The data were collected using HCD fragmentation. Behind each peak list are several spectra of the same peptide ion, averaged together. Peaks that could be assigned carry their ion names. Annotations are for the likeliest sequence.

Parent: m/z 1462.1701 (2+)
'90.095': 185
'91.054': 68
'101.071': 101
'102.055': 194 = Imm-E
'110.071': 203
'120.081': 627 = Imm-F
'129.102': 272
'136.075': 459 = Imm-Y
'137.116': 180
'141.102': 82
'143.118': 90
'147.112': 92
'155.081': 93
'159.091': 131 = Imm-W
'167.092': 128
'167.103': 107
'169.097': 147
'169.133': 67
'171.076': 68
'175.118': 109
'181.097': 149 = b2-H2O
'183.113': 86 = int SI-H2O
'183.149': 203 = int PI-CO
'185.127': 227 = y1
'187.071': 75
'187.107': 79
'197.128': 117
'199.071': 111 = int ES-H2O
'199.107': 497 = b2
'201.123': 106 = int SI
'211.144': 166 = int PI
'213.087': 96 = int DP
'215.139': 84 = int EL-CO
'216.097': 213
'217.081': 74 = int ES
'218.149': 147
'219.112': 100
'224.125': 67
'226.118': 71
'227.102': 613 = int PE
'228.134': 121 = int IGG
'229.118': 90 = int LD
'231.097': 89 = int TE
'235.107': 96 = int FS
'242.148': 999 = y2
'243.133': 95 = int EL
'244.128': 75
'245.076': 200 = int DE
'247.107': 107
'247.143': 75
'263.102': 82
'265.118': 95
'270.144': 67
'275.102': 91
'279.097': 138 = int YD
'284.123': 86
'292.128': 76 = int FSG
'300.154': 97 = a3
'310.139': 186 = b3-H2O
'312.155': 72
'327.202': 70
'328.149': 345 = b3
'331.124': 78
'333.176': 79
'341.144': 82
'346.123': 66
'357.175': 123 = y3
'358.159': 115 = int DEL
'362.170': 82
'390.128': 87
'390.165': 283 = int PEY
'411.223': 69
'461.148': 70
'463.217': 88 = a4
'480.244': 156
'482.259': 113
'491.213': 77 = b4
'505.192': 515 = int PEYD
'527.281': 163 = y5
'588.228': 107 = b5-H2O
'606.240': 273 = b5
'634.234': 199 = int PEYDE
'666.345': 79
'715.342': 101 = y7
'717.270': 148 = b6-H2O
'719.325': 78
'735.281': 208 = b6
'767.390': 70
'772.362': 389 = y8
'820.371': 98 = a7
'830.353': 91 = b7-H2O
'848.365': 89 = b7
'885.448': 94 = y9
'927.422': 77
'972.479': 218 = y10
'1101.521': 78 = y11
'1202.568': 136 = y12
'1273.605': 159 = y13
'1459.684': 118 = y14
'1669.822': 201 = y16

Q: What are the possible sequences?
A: TPEYDELFSGDPIWATESIGGMGLDGR[+10.0083]
How sure: secure